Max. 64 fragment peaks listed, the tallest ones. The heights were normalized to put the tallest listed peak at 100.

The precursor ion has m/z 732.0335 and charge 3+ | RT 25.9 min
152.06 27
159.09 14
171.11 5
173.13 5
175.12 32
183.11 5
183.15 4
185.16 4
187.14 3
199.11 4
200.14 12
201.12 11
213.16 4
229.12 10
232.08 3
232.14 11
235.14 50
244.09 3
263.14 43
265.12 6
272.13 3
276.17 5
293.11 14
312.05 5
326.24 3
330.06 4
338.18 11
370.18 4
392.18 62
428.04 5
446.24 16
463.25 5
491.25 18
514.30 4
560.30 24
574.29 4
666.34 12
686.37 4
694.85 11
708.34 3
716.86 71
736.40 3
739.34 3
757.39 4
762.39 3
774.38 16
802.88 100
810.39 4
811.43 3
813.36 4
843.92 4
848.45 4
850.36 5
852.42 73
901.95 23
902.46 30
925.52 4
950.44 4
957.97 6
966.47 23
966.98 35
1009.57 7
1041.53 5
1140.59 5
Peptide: VYEVVGDTPDLDIARFNDR
Confidence: 0.99
Chemical formula: C96H148N26O33
Precursor error: +3.9 ppm
Share of listed intensity explained: 76%
Bond coverage: 10 of 18
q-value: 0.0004
From protein: Beta/gamma crystallin family protein (CCNA_01076, A0A0H3C6F3)
Residues: 137-155
Species: Caulobacter vibrioides
Observed mass: 2193.079 Da
Order not shown by the fragments: V1-Y2, P9-D10, L11-D12, I13-D18
Explained peaks: y1 = 175.12, y7^2 = 446.24, y9^2 = 560.30, y11^2 = 666.34, y12^2 = 716.86, y13^2 = 774.38, y14^2 = 802.88, y15^2 = 852.42, y16^2 = 901.95, y17^2 = 966.47, b2 = 263.14, b3 = 392.18, b4 = 491.25, y12-NH3^2 = 708.34, y17-NH3^2 = 957.97, a2 = 235.14, a4 = 463.25, int. TP-CO = 171.11, int. TP = 199.11, int. EV-CO = 201.12, int. EV = 229.12, int. YE-CO = 265.12, int. VGD = 272.13, int. YE = 293.11, y16^2 isotope = 902.46, y17^2 isotope = 966.98

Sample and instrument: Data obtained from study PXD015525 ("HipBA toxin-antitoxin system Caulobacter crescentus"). Sample species: Caulobacter vibrioides NA1000. Sample conditions: strain: NA1000; material: cells; genotype: wild type; time: exponential phase; medium: PYE; extract: SCX fraction, IMAC phosphopeptide enrichment. Proteolytic enzyme: trypsin. Instrument and fragmentation method: Q Exactive, HCD.